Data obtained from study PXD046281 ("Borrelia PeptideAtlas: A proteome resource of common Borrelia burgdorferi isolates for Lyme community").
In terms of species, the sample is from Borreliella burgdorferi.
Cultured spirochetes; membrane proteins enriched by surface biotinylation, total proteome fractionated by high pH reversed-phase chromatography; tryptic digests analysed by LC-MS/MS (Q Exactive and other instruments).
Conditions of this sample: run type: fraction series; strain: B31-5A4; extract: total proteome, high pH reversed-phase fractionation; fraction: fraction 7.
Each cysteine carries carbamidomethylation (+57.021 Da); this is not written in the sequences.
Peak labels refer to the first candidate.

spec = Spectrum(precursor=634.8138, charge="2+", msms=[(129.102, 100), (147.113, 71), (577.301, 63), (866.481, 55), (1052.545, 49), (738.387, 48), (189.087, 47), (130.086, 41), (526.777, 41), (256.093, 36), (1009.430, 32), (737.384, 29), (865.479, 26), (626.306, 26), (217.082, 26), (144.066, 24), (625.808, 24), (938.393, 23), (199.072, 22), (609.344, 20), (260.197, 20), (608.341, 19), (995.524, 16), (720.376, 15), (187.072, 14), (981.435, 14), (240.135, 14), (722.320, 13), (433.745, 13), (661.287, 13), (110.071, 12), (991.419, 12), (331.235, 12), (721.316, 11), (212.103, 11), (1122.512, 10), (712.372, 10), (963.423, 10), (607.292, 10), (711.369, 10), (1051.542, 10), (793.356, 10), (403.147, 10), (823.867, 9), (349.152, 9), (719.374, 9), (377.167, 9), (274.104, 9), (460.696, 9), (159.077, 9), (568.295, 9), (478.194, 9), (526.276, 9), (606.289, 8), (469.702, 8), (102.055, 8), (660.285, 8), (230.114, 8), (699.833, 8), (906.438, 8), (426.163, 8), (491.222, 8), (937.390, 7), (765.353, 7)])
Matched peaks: no assignments
Best match: unknown